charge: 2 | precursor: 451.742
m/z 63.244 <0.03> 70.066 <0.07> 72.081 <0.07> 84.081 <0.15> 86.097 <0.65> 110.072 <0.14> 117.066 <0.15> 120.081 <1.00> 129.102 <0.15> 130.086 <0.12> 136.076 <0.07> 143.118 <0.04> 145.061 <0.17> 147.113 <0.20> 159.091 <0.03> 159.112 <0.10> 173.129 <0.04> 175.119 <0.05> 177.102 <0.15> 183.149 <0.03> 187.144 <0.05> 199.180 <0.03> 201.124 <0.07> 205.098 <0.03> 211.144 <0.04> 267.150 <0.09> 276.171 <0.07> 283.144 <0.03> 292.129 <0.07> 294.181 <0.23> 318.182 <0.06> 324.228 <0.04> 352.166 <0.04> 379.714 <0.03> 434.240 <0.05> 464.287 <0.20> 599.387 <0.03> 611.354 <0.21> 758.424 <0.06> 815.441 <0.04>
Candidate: SGFFGIFK
How sure: 99%
Alternatives: none found
Chemical formula: C46H63N9O10; Monoisotopic mass: 901.4698 Da; Backbone bonds with an ion: 6 of 7; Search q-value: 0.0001; From protein: Ankyrin-2 (PSYICH_LOCUS9290, A0A9P0CU19); Species: Psylliodes chrysocephalus; Measured neutral mass: 901.469 Da
Ions assigned:
m/z 63.244 <0.03>[?] 70.066 <0.07>[?] 72.081 <0.07>[?] 84.081 <0.15>[imm(K-NH3)] 86.097 <0.65>[imm(L/I)] 110.072 <0.14>[?] 117.066 <0.15>[a2] 120.081 <1.00>[imm(F)] 129.102 <0.15>[y1-H2O] 130.086 <0.12>[y1-NH3] 136.076 <0.07>[?] 143.118 <0.04>[?] 145.061 <0.17>[b2] 147.113 <0.20>[y1] 159.091 <0.03>[?] 159.112 <0.10>[?] 173.129 <0.04>[?] 175.119 <0.05>[?] 177.102 <0.15>[internal-GF-CO] 183.149 <0.03>[?] 187.144 <0.05>[?] 199.180 <0.03>[?] 201.124 <0.07>[?] 205.098 <0.03>[internal-GF] 211.144 <0.04>[?] 267.150 <0.09>[?] 276.171 <0.07>[y2-H2O] 283.144 <0.03>[?] 292.129 <0.07>[b3] 294.181 <0.23>[y2] 318.182 <0.06>[internal-FGI] 324.228 <0.04>[?] 352.166 <0.04>[internal-GFF] 379.714 <0.03>[y6++] 434.240 <0.05>[?] 464.287 <0.20>[y4] 599.387 <0.03>[?] 611.354 <0.21>[y5] 758.424 <0.06>[y6] 815.441 <0.04>[y7]

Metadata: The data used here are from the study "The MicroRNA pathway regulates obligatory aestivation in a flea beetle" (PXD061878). The sample derives from Psylliodes chrysocephalus. Whole bodies of four females pooled, urea/thiourea extraction, chloroform/methanol precipitation, trypsin digestion in RapiGest, C18 StageTip cleanup; nano-LC reversed phase on Q Exactive HF, data-dependent top-10 HCD, label-free quantification in MaxQuant. Conditions of this sample: material: whole body, adult females (pool of 4). Enzymatic digestion was performed using trypsin. Fragmentation method: HCD.